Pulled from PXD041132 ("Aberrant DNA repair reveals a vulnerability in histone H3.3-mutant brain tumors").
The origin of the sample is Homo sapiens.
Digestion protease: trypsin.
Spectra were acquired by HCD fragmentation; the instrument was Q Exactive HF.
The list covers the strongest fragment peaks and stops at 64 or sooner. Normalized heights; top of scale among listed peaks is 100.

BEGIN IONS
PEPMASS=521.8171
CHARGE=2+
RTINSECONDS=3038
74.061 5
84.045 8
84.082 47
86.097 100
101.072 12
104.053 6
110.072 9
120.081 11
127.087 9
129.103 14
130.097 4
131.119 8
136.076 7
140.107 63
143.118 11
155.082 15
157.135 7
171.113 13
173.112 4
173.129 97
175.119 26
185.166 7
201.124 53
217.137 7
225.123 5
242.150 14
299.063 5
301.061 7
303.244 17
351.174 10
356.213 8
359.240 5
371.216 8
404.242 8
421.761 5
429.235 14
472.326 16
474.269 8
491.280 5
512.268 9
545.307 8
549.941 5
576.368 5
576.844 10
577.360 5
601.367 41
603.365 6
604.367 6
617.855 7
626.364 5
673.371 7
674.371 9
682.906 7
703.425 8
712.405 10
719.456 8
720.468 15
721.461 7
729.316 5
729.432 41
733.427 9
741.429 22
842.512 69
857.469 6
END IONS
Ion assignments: 175.12 = y1; 359.24 = y2; 472.33 = y3; 601.37 = y4; 729.43 = y5; 842.51 = y6; 421.76 = y6(2+); 201.12 = b2; 712.41 = y5-17; 356.21 = y5-18(2+); 74.06 = a1; 173.13 = a2; 242.15 = int(LQ); 84.05 = immonium E-18; 86.10 = immonium L/I; 101.07 = immonium Q
Proposed peptide: TVLQEIK[Propionyl]R (good, 90%)
Modifications: propionylation on K7
Backbone bonds with an ion: 6 of 7
Taxon: Homo sapiens
Neutral mass: 1041.620 Da
Residues the ladder does not order: T1-V2